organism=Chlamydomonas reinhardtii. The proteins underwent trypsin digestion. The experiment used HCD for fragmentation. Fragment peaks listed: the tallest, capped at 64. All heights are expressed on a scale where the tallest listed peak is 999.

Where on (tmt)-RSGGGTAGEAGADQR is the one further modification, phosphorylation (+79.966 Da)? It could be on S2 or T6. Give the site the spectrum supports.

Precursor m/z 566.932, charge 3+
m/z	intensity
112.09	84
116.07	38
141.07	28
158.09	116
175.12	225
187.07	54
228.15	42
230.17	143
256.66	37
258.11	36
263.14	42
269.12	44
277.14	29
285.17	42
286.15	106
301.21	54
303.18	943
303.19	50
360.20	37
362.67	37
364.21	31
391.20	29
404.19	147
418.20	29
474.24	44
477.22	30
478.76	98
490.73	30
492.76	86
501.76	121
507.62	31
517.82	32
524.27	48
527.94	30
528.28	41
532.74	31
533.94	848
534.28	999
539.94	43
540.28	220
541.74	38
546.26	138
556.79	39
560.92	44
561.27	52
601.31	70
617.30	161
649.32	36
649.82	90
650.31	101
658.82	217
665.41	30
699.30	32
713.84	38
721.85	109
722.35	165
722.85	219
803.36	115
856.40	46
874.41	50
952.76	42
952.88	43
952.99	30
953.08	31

Looking at b(2)++ at 277.14 and b(5)++ at 362.67, the match is with S2, not with T6. The modification is assigned to S2: (tmt)-RS(ph)GGGTAGEAGADQR.

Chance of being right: 0.95
Peaks accounted for:
* 112.09 = imm. R-NH3
* 158.09 = y(1)-NH3
* 175.12 = y(1)
* 187.07 = int GE
* 228.15 = b(2)-H3PO4++
* 230.17 = cleaved tag
* 256.66 = b(3)-H3PO4++
* 258.11 = int AGE
* 277.14 = b(2)++
* 285.17 = b(4)-H3PO4++
* 286.15 = y(2)-NH3
* 303.18 = y(2)
* 362.67 = b(5)++
* 364.21 = b(6)-H3PO4++
* 404.19 = b(6)-H2O++
* 418.20 = y(3)
* 477.22 = b(8)++
* 492.76 = b(9)-H3PO4++
* 528.28 = b(10)-H3PO4++
* 532.74 = b(9)-H2O++
* 534.28 = precursor-H3PO4+++
* 541.74 = b(9)++
* 546.26 = y(5)
* 556.79 = b(11)-H3PO4++
* 560.92 = precursor-H2O+++
* 617.30 = y(6)
* 649.82 = b(13)-H3PO4++
* 713.84 = b(14)-H3PO4++
* 803.36 = y(8)
* 874.41 = y(9)